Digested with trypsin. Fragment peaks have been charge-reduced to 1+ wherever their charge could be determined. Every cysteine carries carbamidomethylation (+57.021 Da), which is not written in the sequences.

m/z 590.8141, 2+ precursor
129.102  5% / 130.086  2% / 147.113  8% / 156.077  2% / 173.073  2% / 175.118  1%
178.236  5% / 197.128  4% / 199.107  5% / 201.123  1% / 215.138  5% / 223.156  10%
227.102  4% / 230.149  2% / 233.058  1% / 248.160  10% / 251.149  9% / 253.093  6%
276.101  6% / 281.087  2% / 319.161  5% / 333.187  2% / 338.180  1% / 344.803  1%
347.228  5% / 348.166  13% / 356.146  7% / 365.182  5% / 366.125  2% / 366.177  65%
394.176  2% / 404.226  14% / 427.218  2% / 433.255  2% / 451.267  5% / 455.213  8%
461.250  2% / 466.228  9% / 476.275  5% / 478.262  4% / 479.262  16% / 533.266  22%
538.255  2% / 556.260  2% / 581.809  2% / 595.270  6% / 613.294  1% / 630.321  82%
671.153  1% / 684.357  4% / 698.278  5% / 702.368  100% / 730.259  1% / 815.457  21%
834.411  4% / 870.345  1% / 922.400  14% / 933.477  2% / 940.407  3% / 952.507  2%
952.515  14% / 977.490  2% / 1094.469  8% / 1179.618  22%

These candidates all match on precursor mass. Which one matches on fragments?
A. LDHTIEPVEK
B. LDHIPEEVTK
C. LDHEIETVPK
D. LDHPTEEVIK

LDHIPEEVTK, choice B. Matched b and y fragment ions: 4 for A, 11 for B, 4 for C and 4 for D.

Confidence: 99%
Peak identities: y1-H2O+ at 129.102 | y1-NH3+ at 130.086 | y1+ at 147.113 | int. PE-CO at 199.107 | a2+ at 201.123 | int. HI-CO at 223.156 | int. PE at 227.102 | y2-H2O+ at 230.149 | y2+ at 248.160 | int. HI at 251.149 | int. DH at 253.093 | a3+ at 338.180 | y3+ at 347.228 | b3-H2O+ at 348.166 | int. PEE at 356.146 | b3+ at 366.177 | a4+ at 451.267 | int. PEEV at 455.213 | b4-H2O+ at 461.250 | y4+ at 476.275 | b4+ at 479.262 | int. PEEVT at 556.260 | p-H2O++ at 581.809 | y6-H2O+ at 684.357 | y6+ at 702.368 | y7+ at 815.457 | b7+ at 834.411 | b8+ at 933.477 | y8+ at 952.507